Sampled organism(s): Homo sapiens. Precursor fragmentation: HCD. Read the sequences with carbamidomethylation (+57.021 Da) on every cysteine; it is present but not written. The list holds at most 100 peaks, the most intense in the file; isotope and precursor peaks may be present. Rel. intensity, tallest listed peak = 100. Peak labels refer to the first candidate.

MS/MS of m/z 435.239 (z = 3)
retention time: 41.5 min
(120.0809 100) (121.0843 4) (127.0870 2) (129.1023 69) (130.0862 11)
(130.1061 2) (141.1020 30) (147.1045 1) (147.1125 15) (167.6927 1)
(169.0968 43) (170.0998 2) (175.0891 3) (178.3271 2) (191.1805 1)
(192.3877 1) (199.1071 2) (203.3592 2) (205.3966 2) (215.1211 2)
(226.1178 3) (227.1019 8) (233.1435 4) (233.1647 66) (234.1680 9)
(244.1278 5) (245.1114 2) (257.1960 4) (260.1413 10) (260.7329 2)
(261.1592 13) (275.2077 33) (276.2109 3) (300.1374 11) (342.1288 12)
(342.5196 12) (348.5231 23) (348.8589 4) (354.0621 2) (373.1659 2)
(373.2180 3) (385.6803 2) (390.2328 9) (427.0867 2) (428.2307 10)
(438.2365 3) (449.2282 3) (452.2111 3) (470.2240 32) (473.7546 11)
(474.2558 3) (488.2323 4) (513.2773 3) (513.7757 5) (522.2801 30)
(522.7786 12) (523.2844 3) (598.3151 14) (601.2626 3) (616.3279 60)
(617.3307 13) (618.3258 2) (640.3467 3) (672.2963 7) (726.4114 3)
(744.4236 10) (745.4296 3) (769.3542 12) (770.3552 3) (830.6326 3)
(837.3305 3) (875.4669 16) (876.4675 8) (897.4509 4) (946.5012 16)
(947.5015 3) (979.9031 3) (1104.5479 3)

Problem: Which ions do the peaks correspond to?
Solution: y1 +K at 147.1125, y2 +K at 275.2077, y3 +D at 390.2328, y4(2+) +E at 260.1413, y5 +P at 616.3279, y6 +K at 744.4236, y7 +M at 875.4669, y7(2+) at 438.2365, y8 +A at 946.5012, y8(2+) at 473.7546, y9(2+) +P at 522.2801, y9(3+) at 348.5231, b2 +LF at 261.1592, y1-H2O at 129.1023, y1-NH3 at 130.0862, y2-H2O at 257.1960, y5-H2O at 598.3151, y6-H2O at 726.4114, y9-H2O(2+) at 513.2773, b8-NH3 at 897.4509, b8-NH3(2+) at 449.2282, a2 at 233.1647, internal PA-CO at 141.1020, internal PA at 169.0968, internal PE-CO at 199.1071, internal PE at 227.1019, internal DK at 244.1278, internal PAM at 300.1374, internal PED at 342.1288, internal PAMK at 428.2307, internal KPED at 470.2240, imm. F at 120.0809, imm. F M+1 at 121.0843, y1-H2O M+1 at 130.1061, internal PA M+1 at 170.0998, a2 M+1 at 234.1680, y2 M+1 at 276.2109, y9(3+) M+1 at 348.8589, y8(2+) M+1 at 474.2558, y9(2+) M+1 at 522.7786, y9(2+) M+2 at 523.2844, y5 M+1 at 617.3307, y6 M+1 at 745.4296, y7 M+1 at 876.4675, y8 M+1 at 947.5015

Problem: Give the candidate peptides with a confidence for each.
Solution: LFPAMKPEDKK
Estimated confidence: confident